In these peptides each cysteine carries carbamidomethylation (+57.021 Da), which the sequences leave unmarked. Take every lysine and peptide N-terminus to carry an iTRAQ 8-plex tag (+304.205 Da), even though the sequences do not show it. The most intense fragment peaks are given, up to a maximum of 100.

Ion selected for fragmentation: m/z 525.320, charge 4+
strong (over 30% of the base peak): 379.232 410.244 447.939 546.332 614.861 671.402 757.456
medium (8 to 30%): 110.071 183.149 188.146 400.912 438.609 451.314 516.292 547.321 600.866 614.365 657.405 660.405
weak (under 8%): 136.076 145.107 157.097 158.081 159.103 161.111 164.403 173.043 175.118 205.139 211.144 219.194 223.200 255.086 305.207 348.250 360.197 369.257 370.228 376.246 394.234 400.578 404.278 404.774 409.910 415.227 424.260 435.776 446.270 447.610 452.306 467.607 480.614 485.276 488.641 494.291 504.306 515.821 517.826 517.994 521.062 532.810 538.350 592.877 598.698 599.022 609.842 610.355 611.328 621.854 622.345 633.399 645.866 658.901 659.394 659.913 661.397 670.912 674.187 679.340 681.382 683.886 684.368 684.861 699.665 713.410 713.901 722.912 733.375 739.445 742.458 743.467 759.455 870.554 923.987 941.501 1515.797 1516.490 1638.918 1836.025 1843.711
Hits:
* KAPEGHLPLTSALR, 0.99
PTMs: only the fixed ones; Molecular formula: C80[13C]14H160N26[15N]2O25; Calculated monoisotopic mass: 2097.2520 Da; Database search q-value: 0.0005; Protein: GUN4-like domain-containing protein (PTTT1_LOCUS35405, A0A8J9TSA2); Organism: Phaeodactylum tricornutum; Observed mass: 2097.251 Da
Fragment assignments: y1 = 175.118; y4 = 446.270; y5 = 547.321; y6 = 660.405; y7 = 757.456; y7++ = 379.232; y8 = 870.554; y8++ = 435.776; y9++ = 504.306; y10++ = 532.810; y12++ = 645.866; y13++ = 681.382; b1++ = 369.257; b2++ = 404.774; b4++ = 517.826; b5++ = 546.332; b6++ = 614.861; b6+++ = 410.244; b7++ = 671.402; b7+++ = 447.939; b9+++ = 517.994; y7-H2O = 739.445; y7-H2O++ = 370.228; prec-NH3++++ = 521.062; internal LP-CO = 183.149; internal LP = 211.144; Imm-H = 110.071

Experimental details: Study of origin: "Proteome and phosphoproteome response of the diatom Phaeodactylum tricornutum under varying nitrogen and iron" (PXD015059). The sample is from Phaeodactylum tricornutum. Recorded for this sample: material: cells. Cleavage enzyme: trypsin. The measurements were made on LTQ Orbitrap Velos.